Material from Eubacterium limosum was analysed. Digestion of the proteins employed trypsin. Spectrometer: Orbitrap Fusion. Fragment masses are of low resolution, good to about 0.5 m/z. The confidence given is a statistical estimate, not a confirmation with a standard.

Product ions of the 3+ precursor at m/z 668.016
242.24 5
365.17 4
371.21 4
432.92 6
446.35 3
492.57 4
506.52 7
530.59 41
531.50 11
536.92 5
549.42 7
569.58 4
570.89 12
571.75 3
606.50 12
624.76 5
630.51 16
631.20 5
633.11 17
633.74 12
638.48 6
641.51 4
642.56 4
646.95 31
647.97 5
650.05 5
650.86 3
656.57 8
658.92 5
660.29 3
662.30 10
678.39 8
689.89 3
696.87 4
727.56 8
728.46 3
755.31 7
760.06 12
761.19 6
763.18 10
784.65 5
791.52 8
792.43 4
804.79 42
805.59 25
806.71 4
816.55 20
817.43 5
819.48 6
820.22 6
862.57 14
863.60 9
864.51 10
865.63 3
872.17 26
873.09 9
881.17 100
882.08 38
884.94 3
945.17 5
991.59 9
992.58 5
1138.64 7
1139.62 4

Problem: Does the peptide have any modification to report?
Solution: No, none to report.

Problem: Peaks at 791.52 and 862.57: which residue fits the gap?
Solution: Taking the difference yields 71.05, in agreement with alanine (A), residue mass 71.04.

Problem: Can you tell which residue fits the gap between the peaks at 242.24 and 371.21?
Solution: A gap of 128.97 fits glutamate (E), residue mass 129.04.

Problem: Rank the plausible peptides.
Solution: LKEINEHFEALEAIMSK - 0.99

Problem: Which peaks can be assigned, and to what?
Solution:
365.17	y3
549.42	y5
678.39	y6
791.52	y7
862.57	y8
991.59	y9
1138.64	y10
638.48	y11^2
760.06	y13^2
816.55	y14^2
881.17	y15^2
945.17	y16^2
630.51	y16^3
242.24	b2
371.21	b3
864.51	b7
432.92	b7^2
506.52	b8^2
570.89	b9^2
606.50	b10^2
763.18	b13^2
819.48	b14^2
884.94	b15^2
872.17	y15-H2O^2
727.56	b12^2 or b6
662.30	parent-H2O^3
792.43	y7 13C
863.60	y8 13C
865.63	b7 13C
992.58	y9 13C
1139.62	y10 13C

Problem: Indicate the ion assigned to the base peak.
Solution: m/z 881.17 = y15^2; the last 15 residues (EINEHFEALEAIMSK), charge 2+.

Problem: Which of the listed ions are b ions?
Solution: b2, b3, b7, b8, b9, b10, b13, b14 and b15.

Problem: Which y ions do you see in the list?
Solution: y3, y5, y6, y7, y8, y9, y10, y11, y13, y14, y15 and y16.